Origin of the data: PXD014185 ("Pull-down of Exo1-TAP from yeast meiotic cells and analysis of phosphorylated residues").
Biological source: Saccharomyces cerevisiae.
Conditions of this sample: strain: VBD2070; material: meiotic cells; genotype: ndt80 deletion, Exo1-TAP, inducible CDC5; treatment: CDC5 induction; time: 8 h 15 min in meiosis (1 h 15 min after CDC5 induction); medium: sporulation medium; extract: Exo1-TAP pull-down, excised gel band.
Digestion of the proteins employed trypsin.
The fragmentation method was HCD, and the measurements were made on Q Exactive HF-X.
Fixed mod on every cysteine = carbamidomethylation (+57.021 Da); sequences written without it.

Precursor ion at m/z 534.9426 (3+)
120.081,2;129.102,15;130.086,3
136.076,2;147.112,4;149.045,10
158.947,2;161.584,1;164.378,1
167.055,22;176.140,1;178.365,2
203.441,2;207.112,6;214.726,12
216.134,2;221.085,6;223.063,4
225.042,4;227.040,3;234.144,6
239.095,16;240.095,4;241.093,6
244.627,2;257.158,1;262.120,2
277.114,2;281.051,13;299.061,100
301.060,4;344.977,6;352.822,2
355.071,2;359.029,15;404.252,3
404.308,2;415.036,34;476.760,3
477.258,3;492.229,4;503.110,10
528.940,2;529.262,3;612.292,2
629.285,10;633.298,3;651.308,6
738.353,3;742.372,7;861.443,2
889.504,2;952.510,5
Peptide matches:
1. KSFNSSPILHEESK, 0.99
Chemical formula: C70H111N19O24; Error: +0.6 ppm; Share of listed intensity explained: 21%; Source protein: Exodeoxyribonuclease 1 (EXO1, P39875); Protein positions: 659-672; Observed mass: 1601.806 Da; Order not fixed by the main ion series: K1-S2, F3-S6, P7-I8
Marked peaks: 120.081 is immonium F; 129.102 is y1-H2O; 130.086 is y1-NH3; 147.112 is y1; 216.134 is b2; 234.144 is y2; 476.760 is y8 2+; 477.258 is y8 2+ M+1; 492.229 is y4; 528.940 is parent-H2O 3+; 529.262 is parent-NH3 3+; 612.292 is y11-NH3 2+; 629.285 is y5; 633.298 is b6-H2O; 651.308 is b6; 742.372 is y6; 861.443 is b8; 952.510 is y8